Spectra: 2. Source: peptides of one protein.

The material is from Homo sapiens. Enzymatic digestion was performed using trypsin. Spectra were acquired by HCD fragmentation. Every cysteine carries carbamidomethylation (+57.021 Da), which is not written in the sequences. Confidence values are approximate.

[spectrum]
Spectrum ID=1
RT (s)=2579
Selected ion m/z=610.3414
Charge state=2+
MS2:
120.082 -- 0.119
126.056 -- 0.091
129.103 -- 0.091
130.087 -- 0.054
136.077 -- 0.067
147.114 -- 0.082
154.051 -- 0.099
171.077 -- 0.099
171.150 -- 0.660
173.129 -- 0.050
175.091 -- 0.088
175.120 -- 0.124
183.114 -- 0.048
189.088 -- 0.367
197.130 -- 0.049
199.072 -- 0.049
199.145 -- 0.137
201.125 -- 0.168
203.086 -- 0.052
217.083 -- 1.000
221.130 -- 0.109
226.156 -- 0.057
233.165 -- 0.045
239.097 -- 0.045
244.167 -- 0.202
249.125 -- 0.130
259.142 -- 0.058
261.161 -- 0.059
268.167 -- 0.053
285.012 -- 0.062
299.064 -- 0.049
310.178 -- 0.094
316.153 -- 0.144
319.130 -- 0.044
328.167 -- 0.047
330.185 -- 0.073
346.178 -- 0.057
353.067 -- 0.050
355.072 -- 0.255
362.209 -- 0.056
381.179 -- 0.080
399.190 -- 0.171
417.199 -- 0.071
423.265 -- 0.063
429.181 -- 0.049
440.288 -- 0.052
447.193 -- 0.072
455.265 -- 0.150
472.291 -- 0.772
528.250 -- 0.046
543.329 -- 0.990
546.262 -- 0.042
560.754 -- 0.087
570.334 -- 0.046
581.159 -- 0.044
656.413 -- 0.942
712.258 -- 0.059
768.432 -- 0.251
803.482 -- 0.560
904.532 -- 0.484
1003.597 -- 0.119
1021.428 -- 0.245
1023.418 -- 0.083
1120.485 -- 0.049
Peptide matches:
1) SEVTFLAPVTR - very strong
Fragment matches:
175.120	y1
472.291	y4
543.329	y5
656.413	y6
803.482	y7
904.532	y8
1003.597	y9
217.083	b2
316.153	b3
417.199	b4
259.142	y2-17
455.265	y4-17
199.072	b2-18
399.190	b4-18
546.262	b5-18
189.088	a2
173.129	internal VT-28
183.114	internal VT-18
197.130	internal PV
201.125	internal VT
221.130	internal TF-28
233.165	internal FL-28
249.125	internal TF
261.161	internal FL
268.167	internal APV
362.209	internal TFL
120.082	imm F

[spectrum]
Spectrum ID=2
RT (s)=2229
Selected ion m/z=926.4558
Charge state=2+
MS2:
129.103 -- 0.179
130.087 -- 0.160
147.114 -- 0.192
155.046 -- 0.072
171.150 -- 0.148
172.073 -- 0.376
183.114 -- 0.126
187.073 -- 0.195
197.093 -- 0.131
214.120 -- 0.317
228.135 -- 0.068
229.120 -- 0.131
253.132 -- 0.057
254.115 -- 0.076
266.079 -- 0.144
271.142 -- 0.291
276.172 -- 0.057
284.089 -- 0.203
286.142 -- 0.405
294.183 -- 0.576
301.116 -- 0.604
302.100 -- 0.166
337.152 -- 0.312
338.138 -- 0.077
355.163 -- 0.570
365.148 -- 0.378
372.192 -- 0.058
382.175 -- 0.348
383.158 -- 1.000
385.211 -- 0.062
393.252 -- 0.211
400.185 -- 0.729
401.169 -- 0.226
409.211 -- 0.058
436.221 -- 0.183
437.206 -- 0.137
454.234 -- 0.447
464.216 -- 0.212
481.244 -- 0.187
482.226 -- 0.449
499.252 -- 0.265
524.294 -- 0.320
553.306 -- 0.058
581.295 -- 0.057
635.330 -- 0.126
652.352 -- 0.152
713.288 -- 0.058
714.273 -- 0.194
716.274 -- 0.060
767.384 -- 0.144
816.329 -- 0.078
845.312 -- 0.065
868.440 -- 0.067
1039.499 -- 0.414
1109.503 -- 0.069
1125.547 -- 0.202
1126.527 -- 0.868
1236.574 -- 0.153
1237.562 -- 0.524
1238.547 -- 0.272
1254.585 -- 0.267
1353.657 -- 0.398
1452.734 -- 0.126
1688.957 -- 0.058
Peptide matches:
1) VNGEVVQSGNTN(deam)QMVFK - strong
Fragment matches:
147.114	y1
294.183	y2
393.252	y3
524.294	y4
652.352	y5
767.384	y6
1039.499	y9
1126.527	y10
1254.585	y11
1353.657	y12
1452.734	y13
214.120	b2
271.142	b3
400.185	b4
499.252	b5
129.103	y1-18
130.087	y1-17
276.172	y2-18
635.330	y5-17
1109.503	y10-17
1236.574	y11-18
1237.562	y11-17
197.093	b2-17
253.132	b3-18
254.115	b3-17
382.175	b4-18
383.158	b4-17
481.244	b5-18
482.226	b5-17
581.295	b6-17
372.192	a4
172.073	internal NG
187.073	internal GE
228.135	internal VQ
229.120	internal EV
286.142	internal GEV
301.116	internal NGE
385.211	internal GEVV

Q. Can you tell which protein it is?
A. Oxaloacetate tautomerase FAHD2A, mitochondrial (FAHD2A, Q96GK7).

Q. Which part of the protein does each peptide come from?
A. SEVTFLAPVTR (94-104), VNGEVVQSGNTNQMVFK (239-255).

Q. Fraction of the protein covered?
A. Of 314 residues, they cover 28 (9%).